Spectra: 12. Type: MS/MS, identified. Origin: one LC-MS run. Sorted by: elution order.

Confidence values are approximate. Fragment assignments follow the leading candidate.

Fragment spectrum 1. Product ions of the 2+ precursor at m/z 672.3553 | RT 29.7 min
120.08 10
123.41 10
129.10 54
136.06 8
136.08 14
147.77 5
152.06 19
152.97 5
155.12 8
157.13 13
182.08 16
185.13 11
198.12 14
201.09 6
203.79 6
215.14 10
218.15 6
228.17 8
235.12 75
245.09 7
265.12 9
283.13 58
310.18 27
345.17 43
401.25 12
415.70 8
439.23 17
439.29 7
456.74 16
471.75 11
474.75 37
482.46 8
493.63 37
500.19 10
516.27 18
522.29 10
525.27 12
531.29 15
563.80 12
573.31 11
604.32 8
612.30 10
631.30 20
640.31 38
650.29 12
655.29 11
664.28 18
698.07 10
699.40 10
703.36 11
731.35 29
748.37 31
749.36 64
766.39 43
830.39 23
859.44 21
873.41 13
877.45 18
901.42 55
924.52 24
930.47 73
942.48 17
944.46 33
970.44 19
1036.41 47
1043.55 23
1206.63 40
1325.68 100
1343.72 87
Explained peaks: 182.08 -> y1 +Y, 283.13 -> y2 +T, 1206.63 -> y11, 235.12 -> b2 +HP, 650.29 -> b6, 749.36 -> b7 +V, 877.45 -> b8 +K, 439.23 -> b8++, 474.75 -> b9++ +A, 531.29 -> b10++ +I, 265.12 -> y2-H2O, 345.17 -> b3-H2O, 731.35 -> b7-H2O, 859.44 -> b8-H2O, 930.47 -> b9-H2O, 1043.55 -> b10-H2O, 522.29 -> b10-H2O++, 612.30 -> int(PQGTEV), 136.08 -> immonium Y
Candidate: HPQGTEVKAITY
Confidence in the match: firm, 99%
PTMs: none; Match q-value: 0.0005; Precursor neutral mass: 1342.696 Da

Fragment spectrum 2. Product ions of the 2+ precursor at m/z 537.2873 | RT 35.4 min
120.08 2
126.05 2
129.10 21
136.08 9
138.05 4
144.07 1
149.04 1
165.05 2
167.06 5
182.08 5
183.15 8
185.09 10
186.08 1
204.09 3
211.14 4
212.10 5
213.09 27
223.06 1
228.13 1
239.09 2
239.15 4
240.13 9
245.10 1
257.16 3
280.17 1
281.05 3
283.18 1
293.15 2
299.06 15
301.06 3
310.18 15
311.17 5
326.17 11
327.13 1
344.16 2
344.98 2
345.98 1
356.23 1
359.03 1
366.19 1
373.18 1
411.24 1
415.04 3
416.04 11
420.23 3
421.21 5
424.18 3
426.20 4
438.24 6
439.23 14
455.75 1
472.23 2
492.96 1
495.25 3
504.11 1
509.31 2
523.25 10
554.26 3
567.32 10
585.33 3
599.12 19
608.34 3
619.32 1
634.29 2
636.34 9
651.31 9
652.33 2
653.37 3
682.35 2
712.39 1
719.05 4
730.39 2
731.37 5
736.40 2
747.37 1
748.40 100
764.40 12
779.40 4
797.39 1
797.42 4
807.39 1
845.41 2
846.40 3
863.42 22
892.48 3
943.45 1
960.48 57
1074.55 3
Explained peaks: 182.08 -> y1 +Y, 310.18 -> y2 +K, 438.24 -> y3 +Q, 748.40 -> y6 +PNV, 863.42 -> y7 +D, 960.48 -> y8 +P, 211.14 -> b2 +LP, 326.17 -> b3 +D, 636.34 -> b6 +PNV, 764.40 -> b7 +Q, 892.48 -> b8 +K, 293.15 -> y2-NH3, 420.23 -> y3-H2O, 421.21 -> y3-NH3, 731.37 -> y6-NH3, 366.19 -> y6-NH3++, 845.41 -> y7-H2O, 846.40 -> y7-NH3, 943.45 -> y8-NH3, 472.23 -> y8-NH3++, 747.37 -> b7-NH3, 183.15 -> a2, 608.34 -> a6, 185.09 -> int(PD-CO), 212.10 -> int(PN), 213.09 -> int(PD), 228.13 -> int(VQ), 257.16 -> int(QK), 311.17 -> int(PNV), 327.13 -> int(DPN), 356.23 -> int(VQK), 424.18 -> int(PDPN), 426.20 -> int(DPNV), 439.23 -> int(PNVQ), 523.25 -> int(PDPNV), 567.32 -> int(PNVQK), 651.31 -> int(PDPNVQ), 136.08 -> immonium Y
Candidate: LPDPNVQKY
Confidence in the match: firm, 99%
PTMs: none; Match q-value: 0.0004; Precursor neutral mass: 1072.560 Da

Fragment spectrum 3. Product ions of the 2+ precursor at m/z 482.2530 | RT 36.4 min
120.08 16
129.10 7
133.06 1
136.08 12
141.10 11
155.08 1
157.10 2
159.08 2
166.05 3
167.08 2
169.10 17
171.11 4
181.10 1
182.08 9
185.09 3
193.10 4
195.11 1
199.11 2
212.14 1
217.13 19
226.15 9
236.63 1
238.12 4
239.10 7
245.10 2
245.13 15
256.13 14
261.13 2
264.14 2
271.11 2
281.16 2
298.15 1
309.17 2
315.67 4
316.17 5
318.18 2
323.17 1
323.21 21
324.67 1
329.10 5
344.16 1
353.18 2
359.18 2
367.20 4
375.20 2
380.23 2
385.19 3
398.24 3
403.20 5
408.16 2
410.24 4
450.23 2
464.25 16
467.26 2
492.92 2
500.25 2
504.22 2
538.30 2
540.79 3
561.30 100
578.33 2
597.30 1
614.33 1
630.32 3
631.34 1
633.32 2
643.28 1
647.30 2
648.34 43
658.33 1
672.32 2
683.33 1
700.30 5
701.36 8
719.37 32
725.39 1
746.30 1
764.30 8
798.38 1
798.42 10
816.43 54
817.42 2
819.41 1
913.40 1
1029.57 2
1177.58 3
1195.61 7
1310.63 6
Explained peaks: 182.08 -> y1 +Y, 239.10 -> y2 +G, 367.20 -> y3 +K, 464.25 -> y4 +P, 561.30 -> y5 +P, 281.16 -> y5++, 648.34 -> y6 +S, 324.67 -> y6++, 719.37 -> y7 +A, 816.43 -> y8 +P, 245.13 -> b2 +FP, 316.17 -> b3 +A, 403.20 -> b4 +S, 500.25 -> b5 +P, 597.30 -> b6 +P, 630.32 -> y6-H2O, 315.67 -> y6-H2O++, 701.36 -> y7-H2O, 798.42 -> y8-H2O, 298.15 -> b3-H2O, 385.19 -> b4-H2O, 217.13 -> a2, 375.20 -> a4, 141.10 -> int(PA-CO), 157.10 -> int(SP-CO), 159.08 -> int(AS), 167.08 -> int(SP-H2O), 169.10 -> int(PA), 185.09 -> int(SP), 195.11 -> int(PP), 226.15 -> int(PK), 238.12 -> int(PAS-H2O), 256.13 -> int(PAS), 323.21 -> int(PPK), 353.18 -> int(PASP), 380.23 -> int(PPKG), 410.24 -> int(SPPK), 450.23 -> int(PASPP), 578.33 -> int(PASPPK), 136.08 -> immonium Y
Candidate: FPASPPKGY
Confidence in the match: firm, 99%
PTMs: none; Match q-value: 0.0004; Precursor neutral mass: 962.491 Da

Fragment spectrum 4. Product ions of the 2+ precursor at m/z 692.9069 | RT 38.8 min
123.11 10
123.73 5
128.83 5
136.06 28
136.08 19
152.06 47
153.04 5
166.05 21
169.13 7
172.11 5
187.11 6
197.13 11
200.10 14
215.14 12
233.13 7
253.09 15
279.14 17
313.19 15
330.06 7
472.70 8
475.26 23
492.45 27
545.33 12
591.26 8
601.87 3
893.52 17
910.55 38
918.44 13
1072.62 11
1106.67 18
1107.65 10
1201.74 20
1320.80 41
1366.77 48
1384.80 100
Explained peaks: 166.05 -> y1 +M[Oxidation], 279.14 -> y2 +L, 475.26 -> y4 +PV, 1072.62 -> y9, 200.10 -> b2 +QA, 313.19 -> b3 +I, 910.55 -> b8, 1106.67 -> b10 +PV, 215.14 -> y2-CH4SO, 893.52 -> b8-NH3, 545.33 -> b10-NH3++, 1201.74 -> b11-H2O, 601.87 -> b11-NH3++, 172.11 -> a2, 1384.80 -> precursor
Candidate: QAIAERIKPVLM[Oxidation]
Confidence in the match: good, 90%
PTMs: oxidation on M12; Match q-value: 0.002; Precursor neutral mass: 1383.799 Da

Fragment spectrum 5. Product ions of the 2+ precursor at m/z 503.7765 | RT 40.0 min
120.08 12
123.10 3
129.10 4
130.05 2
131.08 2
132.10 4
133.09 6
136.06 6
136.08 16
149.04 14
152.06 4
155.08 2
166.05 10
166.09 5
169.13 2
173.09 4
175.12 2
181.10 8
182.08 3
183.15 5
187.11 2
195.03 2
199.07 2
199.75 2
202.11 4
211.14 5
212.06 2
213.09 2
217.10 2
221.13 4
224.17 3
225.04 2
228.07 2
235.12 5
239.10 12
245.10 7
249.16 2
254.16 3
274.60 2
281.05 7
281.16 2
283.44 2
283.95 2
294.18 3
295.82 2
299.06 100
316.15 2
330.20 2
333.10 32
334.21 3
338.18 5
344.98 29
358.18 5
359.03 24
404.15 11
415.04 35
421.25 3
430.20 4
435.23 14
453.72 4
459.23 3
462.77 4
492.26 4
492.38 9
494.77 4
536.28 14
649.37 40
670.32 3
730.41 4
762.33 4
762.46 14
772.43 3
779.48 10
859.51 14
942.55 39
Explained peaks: 182.08 -> y1 +Y, 338.18 -> y2 +R, 435.23 -> y3 +P, 536.28 -> y4 +T, 649.37 -> y5 +L, 762.46 -> y6 +L, 859.51 -> y7 +P, 245.10 -> b2 +M[Oxidation]P, 358.18 -> b3 +L, 421.25 -> y7-H2O++, 181.10 -> b2-CH4SO, 294.18 -> b3-CH4SO, 217.10 -> a2, 494.77 -> precursor-H2O++, 136.08 -> immonium Y
Candidate: M[Oxidation]PLLTPRY
Confidence in the match: firm, 99%
PTMs: oxidation on M1; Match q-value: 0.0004; Precursor neutral mass: 1005.538 Da

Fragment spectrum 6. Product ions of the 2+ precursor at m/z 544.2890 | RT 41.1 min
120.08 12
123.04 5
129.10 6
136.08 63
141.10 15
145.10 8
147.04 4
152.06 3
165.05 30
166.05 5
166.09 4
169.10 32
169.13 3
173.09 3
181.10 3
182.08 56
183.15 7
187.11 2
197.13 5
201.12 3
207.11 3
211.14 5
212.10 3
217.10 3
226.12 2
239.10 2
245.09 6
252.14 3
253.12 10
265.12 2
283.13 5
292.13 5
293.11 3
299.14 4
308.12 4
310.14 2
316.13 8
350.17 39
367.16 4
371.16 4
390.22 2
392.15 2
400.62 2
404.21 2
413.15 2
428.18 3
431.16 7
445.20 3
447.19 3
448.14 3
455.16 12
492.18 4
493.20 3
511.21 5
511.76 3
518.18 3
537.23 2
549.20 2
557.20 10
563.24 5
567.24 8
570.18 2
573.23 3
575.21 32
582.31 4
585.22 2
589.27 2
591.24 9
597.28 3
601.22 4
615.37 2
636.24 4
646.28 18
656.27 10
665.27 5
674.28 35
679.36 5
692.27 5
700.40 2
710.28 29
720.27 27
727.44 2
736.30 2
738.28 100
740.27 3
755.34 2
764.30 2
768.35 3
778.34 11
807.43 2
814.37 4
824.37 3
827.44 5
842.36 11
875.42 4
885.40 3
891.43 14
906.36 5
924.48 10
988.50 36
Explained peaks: 182.08 -> y1 +Y, 310.14 -> y2 +Q, 447.19 -> y3 +H, 665.27 -> y5 +M[Oxidation]A, 778.34 -> y6 +L, 891.43 -> y7 +L, 988.50 -> y8 +P, 197.13 -> b2 +VP, 292.13 -> y2-H2O, 293.11 -> y2-NH3, 827.44 -> y7-CH4SO, 169.13 -> a2, 679.36 -> int(PLLM[Oxidation]AH), 136.08 -> immonium Y
Candidate: VPLLM[Oxidation]AHQY
Confidence in the match: firm, 99%
PTMs: oxidation on M5; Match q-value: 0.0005; Precursor neutral mass: 1086.563 Da
Probable second peptide in the scan: M[Oxidation]PADSGYPAY (2+), giving 245.09 -> b2, 253.12 -> y2, 316.13 -> b3, 350.17 -> y3, 431.16 -> b4, 575.21 -> b6, 738.28 -> b7, 906.36 -> b9

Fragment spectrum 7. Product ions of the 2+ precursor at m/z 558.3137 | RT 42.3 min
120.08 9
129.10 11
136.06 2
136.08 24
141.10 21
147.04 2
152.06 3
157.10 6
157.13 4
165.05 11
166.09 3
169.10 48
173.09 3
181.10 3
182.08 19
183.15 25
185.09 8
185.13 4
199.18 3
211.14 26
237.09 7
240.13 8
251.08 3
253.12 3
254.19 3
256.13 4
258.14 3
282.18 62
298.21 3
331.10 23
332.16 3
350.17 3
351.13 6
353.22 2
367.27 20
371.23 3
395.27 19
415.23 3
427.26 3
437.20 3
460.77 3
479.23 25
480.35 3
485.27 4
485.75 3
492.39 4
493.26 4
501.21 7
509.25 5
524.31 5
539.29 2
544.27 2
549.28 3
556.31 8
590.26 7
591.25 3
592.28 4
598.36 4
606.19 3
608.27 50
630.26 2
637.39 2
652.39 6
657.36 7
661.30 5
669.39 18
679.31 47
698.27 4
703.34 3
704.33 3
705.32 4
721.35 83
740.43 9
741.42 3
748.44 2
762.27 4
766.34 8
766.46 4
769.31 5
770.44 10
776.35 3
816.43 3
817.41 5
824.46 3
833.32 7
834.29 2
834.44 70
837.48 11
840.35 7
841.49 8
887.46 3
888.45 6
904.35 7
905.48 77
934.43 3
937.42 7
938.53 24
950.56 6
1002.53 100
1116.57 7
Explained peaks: 237.09 -> y2 +AM[Oxidation], 351.13 -> y3 +N, 479.23 -> y4 +K, 608.27 -> y5 +E, 721.35 -> y6 +L, 834.44 -> y7 +L, 905.48 -> y8 +A, 1002.53 -> y9 +P, 211.14 -> b2 +LP, 282.18 -> b3 +A, 395.27 -> b4 +L, 637.39 -> b6 +LE, 173.09 -> y2-CH4SO, 415.23 -> y4-CH4SO, 544.27 -> y5-CH4SO, 590.26 -> y5-H2O, 591.25 -> y5-NH3, 657.36 -> y6-CH4SO, 703.34 -> y6-H2O, 704.33 -> y6-NH3, 770.44 -> y7-CH4SO, 816.43 -> y7-H2O, 817.41 -> y7-NH3, 887.46 -> y8-H2O, 888.45 -> y8-NH3, 938.53 -> y9-CH4SO, 493.26 -> y9-NH3++, 183.15 -> a2, 254.19 -> a3, 367.27 -> a4, 141.10 -> int(PA-CO), 157.13 -> int(AL-CO), 169.10 -> int(PA), 185.13 -> int(AL), 240.13 -> int(EK-H2O), 258.14 -> int(EK), 298.21 -> int(ALL), 353.22 -> int(LEK-H2O), 371.23 -> int(LEK), 427.26 -> int(ALLE), 485.27 -> int(LEKN), 524.31 -> int(PALLE)
Candidate: LPALLEKNAM[Oxidation]
Confidence in the match: firm, 99%
PTMs: oxidation on M10; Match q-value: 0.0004; Precursor neutral mass: 1114.613 Da

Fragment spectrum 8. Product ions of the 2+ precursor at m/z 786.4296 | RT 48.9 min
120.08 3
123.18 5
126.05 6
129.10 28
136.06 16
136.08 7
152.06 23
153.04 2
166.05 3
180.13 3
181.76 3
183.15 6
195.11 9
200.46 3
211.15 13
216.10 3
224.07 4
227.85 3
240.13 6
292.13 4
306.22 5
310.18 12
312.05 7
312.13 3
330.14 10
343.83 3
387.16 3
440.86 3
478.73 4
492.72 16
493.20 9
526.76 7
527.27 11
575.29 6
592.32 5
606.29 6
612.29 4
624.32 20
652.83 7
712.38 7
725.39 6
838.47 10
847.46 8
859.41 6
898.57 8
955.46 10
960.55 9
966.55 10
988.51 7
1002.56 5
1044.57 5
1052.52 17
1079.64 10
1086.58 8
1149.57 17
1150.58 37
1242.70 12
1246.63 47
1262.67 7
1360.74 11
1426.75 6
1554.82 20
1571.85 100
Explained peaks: 310.18 -> y2 +KY, 612.29 -> y5 +SSQ, 725.39 -> y6 +L, 838.47 -> y7 +L, 966.55 -> y8 +K, 1079.64 -> y9 +L, 1242.70 -> y10 +Y, 330.14 -> b3 +NSQ, 493.20 -> b4 +Y, 606.29 -> b5 +L, 847.46 -> b7 +KL, 960.55 -> b8 +L, 1262.67 -> b11 +SSQ, 312.13 -> b3-H2O, 136.08 -> immonium Y
Candidate: NSQYLKLLSSQKY
Confidence in the match: firm, 99%
PTMs: none; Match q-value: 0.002; Precursor neutral mass: 1570.845 Da

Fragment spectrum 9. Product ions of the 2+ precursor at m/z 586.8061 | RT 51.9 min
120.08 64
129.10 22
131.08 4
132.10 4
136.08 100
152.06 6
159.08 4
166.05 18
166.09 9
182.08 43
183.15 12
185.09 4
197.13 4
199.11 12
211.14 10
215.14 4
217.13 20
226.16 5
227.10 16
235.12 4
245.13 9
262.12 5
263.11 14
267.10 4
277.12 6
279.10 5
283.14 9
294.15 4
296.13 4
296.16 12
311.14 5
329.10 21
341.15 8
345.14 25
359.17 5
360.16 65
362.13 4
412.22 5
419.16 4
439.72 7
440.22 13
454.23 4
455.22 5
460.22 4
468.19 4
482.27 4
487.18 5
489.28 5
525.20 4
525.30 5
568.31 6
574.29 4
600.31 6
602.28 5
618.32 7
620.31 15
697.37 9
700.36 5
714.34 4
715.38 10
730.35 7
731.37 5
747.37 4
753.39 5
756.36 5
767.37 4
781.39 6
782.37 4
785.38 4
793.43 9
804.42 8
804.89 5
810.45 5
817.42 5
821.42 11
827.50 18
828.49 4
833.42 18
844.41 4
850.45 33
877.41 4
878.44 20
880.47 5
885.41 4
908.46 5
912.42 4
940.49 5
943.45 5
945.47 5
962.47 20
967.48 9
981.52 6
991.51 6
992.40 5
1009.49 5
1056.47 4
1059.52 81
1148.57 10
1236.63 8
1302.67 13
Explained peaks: 182.08 -> y1 +Y, 345.14 -> y2 +Y, 620.31 -> y4 +KF, 833.42 -> y6 +NV, 962.47 -> y7 +E, 1059.52 -> y8 +P, 211.14 -> b2 +LP, 454.23 -> b4 +EN, 991.51 -> b8, 810.45 -> b7-H2O, 183.15 -> a2, 341.15 -> int(PEN), 489.28 -> int(NVKF), 568.31 -> int(PENVK), 120.08 -> immonium F, 136.08 -> immonium Y
Candidate: LPENVKFYY
Confidence in the match: firm, 99%
PTMs: none; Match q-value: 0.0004; Precursor neutral mass: 1171.598 Da

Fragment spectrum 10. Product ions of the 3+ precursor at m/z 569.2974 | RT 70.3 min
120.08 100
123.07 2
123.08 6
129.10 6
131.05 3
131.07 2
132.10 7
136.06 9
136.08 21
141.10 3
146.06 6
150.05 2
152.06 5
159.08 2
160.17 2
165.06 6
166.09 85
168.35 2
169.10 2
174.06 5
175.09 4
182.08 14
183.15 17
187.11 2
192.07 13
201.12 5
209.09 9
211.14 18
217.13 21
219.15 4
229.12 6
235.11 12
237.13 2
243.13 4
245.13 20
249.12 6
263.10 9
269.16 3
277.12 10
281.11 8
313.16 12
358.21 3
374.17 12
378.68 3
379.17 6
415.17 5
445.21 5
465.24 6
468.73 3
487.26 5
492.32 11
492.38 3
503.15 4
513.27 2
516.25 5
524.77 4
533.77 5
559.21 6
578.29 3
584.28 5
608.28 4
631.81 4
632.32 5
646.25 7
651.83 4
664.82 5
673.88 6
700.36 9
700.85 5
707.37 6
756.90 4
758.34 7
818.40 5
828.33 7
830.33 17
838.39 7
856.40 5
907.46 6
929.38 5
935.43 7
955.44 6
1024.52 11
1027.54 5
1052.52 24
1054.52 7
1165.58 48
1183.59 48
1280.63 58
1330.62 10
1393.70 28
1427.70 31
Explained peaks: 166.09 -> y1 +F, 313.16 -> y2 +F, 211.14 -> b2 +LP, 358.21 -> b3 +F, 487.26 -> b4 +E, 465.24 -> b8++, 533.77 -> b9++ +H, 1165.58 -> b10 +V, 1393.70 -> b12 +ID, 1330.62 -> y11-H2O, 524.77 -> b9-H2O++, 183.15 -> a2, 374.17 -> int(PFE), 445.21 -> int(PFEA)
Candidate: LPFEAENKHVIDFF
Confidence in the match: firm, 98%
PTMs: none; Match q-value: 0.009; Precursor neutral mass: 1704.870 Da

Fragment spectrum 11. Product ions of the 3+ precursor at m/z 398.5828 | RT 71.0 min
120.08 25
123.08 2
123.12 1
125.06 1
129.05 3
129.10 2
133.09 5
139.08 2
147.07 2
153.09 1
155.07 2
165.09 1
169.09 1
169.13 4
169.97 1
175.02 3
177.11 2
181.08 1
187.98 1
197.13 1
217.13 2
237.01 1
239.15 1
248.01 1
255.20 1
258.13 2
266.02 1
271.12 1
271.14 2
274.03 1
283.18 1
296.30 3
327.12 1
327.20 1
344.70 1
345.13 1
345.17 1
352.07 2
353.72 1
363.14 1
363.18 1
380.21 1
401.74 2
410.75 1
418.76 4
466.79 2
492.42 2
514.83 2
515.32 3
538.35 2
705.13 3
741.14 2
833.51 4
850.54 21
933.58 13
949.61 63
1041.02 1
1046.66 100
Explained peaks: 538.35 -> y4, 850.54 -> y7 +GRV, 949.61 -> y8 +V, 1046.66 -> y9 +P, 833.51 -> y7-NH3, 466.79 -> y8-NH3++, 515.32 -> y9-NH3++, 217.13 -> a2, 169.13 -> int(PV-CO), 197.13 -> int(PV)
Candidate: FPVGRVHRLL
Confidence in the match: good, 90%
PTMs: none; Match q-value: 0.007; Precursor neutral mass: 1192.727 Da

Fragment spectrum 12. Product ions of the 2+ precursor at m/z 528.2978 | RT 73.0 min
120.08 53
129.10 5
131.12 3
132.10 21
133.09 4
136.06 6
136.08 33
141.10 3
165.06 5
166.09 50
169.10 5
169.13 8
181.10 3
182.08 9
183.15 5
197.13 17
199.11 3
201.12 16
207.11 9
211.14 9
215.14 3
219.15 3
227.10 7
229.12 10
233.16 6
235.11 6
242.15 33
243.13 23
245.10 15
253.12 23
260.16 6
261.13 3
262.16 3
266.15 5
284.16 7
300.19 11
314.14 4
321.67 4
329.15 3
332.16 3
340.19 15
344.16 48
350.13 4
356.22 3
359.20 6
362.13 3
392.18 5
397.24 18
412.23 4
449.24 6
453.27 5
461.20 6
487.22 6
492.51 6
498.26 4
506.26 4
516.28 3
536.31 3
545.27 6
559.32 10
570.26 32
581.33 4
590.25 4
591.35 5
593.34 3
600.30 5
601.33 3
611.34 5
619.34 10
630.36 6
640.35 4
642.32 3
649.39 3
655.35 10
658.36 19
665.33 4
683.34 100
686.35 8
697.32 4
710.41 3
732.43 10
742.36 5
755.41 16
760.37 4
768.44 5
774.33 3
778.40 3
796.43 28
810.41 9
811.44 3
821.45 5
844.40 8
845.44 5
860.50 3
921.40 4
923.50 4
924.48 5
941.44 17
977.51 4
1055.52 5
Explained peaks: 132.10 -> y1 +L, 260.16 -> y2 +Q, 245.10 -> b2 +M[Oxidation]P, 344.16 -> b3 +V, 570.26 -> b5 +PE, 683.34 -> b6 +I, 796.43 -> b7 +L, 924.48 -> b8 +Q, 242.15 -> y2-H2O, 243.13 -> y2-NH3, 356.22 -> y3-NH3, 181.10 -> b2-CH4SO, 506.26 -> b5-CH4SO, 619.34 -> b6-CH4SO, 665.33 -> b6-H2O, 732.43 -> b7-CH4SO, 655.35 -> a6, 768.44 -> a7, 340.19 -> int(PEI), 453.27 -> int(PEIL), 536.31 -> int(PVPEI), 581.33 -> int(PEILQ), 649.39 -> int(PVPEIL)
Candidate: M[Oxidation]PVPEILQL
Confidence in the match: firm, 99%
PTMs: oxidation on M1; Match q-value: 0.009; Precursor neutral mass: 1054.581 Da

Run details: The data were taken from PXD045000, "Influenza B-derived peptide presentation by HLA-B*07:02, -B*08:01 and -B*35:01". Derived from Homo sapiens. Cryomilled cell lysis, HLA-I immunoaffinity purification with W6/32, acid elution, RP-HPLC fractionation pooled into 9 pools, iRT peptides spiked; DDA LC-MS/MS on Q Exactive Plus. Sample conditions: strain: C1R.B*35:01; material: B-lymphoblastoid cells; genotype: transfected with HLA-B*35:01; treatment: uninfected; extract: HLA class I peptides immunopurified with W6/32 antibody; fraction: pool 2. Enzyme field: none; sample not digested.